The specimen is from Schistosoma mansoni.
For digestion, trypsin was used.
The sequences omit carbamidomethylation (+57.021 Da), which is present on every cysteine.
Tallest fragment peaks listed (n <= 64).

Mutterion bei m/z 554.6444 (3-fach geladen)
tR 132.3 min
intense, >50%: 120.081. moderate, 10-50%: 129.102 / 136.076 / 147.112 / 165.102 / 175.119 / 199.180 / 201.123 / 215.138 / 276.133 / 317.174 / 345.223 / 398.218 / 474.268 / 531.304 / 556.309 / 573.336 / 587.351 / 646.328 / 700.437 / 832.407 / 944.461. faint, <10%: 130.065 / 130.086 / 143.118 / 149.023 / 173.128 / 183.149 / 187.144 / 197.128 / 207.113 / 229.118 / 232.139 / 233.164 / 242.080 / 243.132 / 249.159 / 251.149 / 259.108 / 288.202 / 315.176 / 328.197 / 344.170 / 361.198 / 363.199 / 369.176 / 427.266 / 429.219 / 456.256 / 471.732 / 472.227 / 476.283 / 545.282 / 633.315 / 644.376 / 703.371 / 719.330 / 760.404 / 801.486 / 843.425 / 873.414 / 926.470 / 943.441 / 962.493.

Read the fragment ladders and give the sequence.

Precursor (3+) at m/z 554.6444: neutral mass 1660.911 Da.

We read the y series from the C-terminus, starting from water plus a proton (19.018):
y1 175.119: +156.101 = R
y2 232.139: +57.020 = G
y3 345.223: +113.084 = L/I
y4 474.268: +129.045 = E
y5 587.351: +113.083 = L/I
y6 700.437: +113.086 = L/I
y7 801.486: +101.049 = T
MH+ - last y ion: 860.43 = a gap (residues unknown)

Starting from a proton (1.007), the b series reads from the N-terminus:
b ion 427.266: +426.259 = a gap (residues unknown)
b ion 556.309: +129.043 = E
b ion 703.371: +147.062 = F
b ion 760.404: +57.033 = G
b ion 962.493: +202.089 = a gap that could be A + M, or T + T

Between the cleavages of b 760.404 and y 801.486, by the precursor mass: 101.04 = T

Sequence with mass gaps: [gap 426.259]EFGTTLLELGR. Mass does not tell L from I, so L stands for either.

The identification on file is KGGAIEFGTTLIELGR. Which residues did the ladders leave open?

426.259: KGGAI, 426.259 by calculation
Whole peptide: calculated 1660.915 Da, measured 1660.911.

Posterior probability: 0.99
Identified fragments: imm. F (120.08) | y5 (587.35) | y4 (474.27) | y1 (175.12) | y3 (345.22) | b6 (556.31) | y6 (700.44) | b8 (760.40) | y7 (801.49) | b9-H2O (843.43) | y2 (232.14) | b10 (962.49) | b7 (703.37) | b5 (427.27) | y4-H2O (456.26) | y3-NH3 (328.20)